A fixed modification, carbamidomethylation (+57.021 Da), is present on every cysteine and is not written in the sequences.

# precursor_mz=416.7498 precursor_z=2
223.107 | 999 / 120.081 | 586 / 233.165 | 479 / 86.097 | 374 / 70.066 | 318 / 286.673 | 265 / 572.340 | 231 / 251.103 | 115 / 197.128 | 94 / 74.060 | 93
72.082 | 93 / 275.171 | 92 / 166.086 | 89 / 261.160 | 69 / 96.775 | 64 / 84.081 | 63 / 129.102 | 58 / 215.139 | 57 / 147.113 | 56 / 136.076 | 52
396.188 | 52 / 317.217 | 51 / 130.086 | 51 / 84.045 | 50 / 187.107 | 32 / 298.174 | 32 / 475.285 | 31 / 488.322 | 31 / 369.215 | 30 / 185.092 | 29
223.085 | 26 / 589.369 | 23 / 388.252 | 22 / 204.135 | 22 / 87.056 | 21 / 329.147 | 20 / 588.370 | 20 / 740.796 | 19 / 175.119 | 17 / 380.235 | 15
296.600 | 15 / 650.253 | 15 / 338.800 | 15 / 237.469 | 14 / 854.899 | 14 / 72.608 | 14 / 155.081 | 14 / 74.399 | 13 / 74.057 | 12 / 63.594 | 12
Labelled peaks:
  147.113 y1 +K
  204.135 y2 +G
  275.171 y3 +A
  388.252 y4 +I
  475.285 y5 +S
  572.340 y6 +P
  286.673 y6²⁺
  261.160 b2 +FL
  129.102 y1-H2O
  130.086 y1-NH3
  187.107 y2-NH3
  233.165 a2
  185.092 internal-PS
  298.174 internal-LPS
  369.215 internal-PSIA
  70.066 immonium P
  84.081 immonium K-NH3
  86.097 immonium L/I
  120.081 immonium F
Peptide: FLPSIAGK
ID confidence: 99%
PTMs: none
Theoretical neutral mass: 831.4854 Da
Mass error: -0.5 ppm
Explained intensity: 57%
Backbone bonds with an ion: 6 of 7
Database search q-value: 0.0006
Protein match: Polyamine aminopropyltransferase (speE, P70998)
Residues: 119-126
Organism: Bacillus subtilis

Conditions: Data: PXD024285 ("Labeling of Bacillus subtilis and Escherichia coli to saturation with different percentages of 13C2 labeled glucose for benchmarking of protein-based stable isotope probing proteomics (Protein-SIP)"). Species listed for the study: Escherichia coli and Bacillus subtilis subsp. subtilis 6051-HGW. The sample: strain: ATCC 6051; material: cells; medium: Bacillus minimal medium with glucose; treatment: glucose-2-13C labeling; dose: 0% 13C2 glucose (natural abundance). The peptides result from digestion with trypsin. How were the spectra acquired? On Q Exactive Plus, using HCD.